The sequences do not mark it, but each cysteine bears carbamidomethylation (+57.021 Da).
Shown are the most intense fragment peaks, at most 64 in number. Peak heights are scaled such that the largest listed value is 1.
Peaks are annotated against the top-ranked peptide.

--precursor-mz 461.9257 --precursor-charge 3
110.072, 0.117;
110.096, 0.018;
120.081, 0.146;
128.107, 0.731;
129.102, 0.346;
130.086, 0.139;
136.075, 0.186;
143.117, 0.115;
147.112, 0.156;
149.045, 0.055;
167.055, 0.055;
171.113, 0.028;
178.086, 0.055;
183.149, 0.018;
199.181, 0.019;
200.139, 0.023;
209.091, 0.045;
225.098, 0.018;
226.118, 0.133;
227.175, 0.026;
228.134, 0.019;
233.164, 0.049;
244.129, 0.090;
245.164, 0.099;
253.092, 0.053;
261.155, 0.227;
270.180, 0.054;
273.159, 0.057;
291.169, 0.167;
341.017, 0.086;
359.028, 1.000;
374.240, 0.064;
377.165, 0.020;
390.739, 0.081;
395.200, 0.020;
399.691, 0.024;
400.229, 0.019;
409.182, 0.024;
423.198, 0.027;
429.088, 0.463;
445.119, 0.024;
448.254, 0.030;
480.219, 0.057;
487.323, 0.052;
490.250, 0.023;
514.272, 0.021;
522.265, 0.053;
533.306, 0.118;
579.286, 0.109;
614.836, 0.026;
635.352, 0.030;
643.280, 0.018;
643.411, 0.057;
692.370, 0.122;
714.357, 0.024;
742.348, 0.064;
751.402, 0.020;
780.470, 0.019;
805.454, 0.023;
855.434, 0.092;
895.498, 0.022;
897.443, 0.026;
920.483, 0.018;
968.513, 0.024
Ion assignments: 128.107 a1, 129.102 y1-H2O, 261.155 y2, 136.075 imm. Y, 291.169 a2, 147.112 y1, 130.086 y1-NH3, 533.306 y10(2+), 110.072 imm. H, 244.129 y2-NH3, 390.739 y7(2+), 374.240 y3, 643.411 y6, 270.180 int(GVL), 487.323 y4, 448.254 y8(2+), 423.198 int(GIDH), 897.443 b8, 614.836 y11(2+), 409.182 int(DHGV), 399.691 b7(2+), 895.498 y8, 780.470 y7
Candidate: (+42.01)-LYGIDHGVLINK
Match confidence: 90%
Lower-ranked matches: none in contention
Modified residues: acetylation on the N-terminus | Chemical formula: C64H102N16O18 | Backbone bonds with an ion: 10 of 11 | Protein match: Serine protease (NAMH_0044, B9L778) | Observed mass: 1382.755 Da | Order not shown by the fragments: G3-I4

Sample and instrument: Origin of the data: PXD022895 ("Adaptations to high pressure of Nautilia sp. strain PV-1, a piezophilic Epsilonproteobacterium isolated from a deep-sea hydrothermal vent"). Species of origin: Nautilia sp. PV-1. Conditions of this sample: strain: PV-1; material: cells; genome: NZ_CP026530. Proteolysis was carried out with trypsin. Run on Q Exactive HF.